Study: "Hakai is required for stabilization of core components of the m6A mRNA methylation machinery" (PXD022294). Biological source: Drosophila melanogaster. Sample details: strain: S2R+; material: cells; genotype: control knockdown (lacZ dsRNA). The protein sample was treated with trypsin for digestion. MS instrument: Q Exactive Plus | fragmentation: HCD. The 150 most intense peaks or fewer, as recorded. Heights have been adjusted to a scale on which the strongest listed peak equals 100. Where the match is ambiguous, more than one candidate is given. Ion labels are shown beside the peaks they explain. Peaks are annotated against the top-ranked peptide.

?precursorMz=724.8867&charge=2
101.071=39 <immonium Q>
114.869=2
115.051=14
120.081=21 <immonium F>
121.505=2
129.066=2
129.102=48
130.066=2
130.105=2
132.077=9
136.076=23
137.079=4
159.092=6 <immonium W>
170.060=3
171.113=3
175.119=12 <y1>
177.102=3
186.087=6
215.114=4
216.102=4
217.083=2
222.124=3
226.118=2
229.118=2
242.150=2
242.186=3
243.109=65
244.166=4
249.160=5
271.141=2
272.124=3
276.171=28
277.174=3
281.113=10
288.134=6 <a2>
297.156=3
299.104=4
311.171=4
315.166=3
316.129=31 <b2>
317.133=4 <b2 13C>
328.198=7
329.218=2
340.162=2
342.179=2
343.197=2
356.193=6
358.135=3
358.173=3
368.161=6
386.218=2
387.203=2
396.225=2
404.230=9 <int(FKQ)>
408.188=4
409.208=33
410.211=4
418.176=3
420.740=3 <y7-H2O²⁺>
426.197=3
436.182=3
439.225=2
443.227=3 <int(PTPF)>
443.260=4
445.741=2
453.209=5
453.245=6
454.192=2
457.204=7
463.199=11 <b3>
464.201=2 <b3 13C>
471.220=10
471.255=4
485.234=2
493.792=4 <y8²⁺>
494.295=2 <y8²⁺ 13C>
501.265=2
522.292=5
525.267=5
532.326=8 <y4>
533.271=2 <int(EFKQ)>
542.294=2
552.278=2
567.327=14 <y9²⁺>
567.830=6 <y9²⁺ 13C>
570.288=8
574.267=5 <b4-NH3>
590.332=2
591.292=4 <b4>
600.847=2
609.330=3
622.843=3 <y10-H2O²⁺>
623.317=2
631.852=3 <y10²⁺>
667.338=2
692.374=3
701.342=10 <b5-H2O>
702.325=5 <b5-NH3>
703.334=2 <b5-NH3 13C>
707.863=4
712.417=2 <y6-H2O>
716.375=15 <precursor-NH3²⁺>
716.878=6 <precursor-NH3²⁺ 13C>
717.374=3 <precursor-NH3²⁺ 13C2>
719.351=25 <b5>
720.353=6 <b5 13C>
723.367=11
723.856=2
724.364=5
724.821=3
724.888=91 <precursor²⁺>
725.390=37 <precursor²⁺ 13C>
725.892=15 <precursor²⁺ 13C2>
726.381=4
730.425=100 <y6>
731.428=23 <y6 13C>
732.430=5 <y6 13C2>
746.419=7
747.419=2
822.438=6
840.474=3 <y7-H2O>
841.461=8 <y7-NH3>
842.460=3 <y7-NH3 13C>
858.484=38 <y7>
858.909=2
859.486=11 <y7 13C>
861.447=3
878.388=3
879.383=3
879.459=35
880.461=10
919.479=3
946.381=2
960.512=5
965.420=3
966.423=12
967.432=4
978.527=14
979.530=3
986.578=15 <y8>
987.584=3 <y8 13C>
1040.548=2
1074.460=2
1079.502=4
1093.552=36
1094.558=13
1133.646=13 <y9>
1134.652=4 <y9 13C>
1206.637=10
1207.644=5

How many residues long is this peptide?
Residues: 11.

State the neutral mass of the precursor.
A neutral mass of 1447.759 Da follows from (m/z − 1.00728) × 2.

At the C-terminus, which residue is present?
Residue: arginine (R).

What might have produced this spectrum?
WEFKQPTPFLR (high)
Looks chimeric with: GGQIDVGVNSIKFD, 2+, precursor 724.87. Ions: b2 115.051, b3 243.109, y2 281.113, b4 356.193, y3 409.208, b5 471.220, y4 522.292, b6 570.288, y6 723.367, b8 726.381, y7 822.438, y8 879.459, y9 978.527, y10 1093.552, y11 1206.637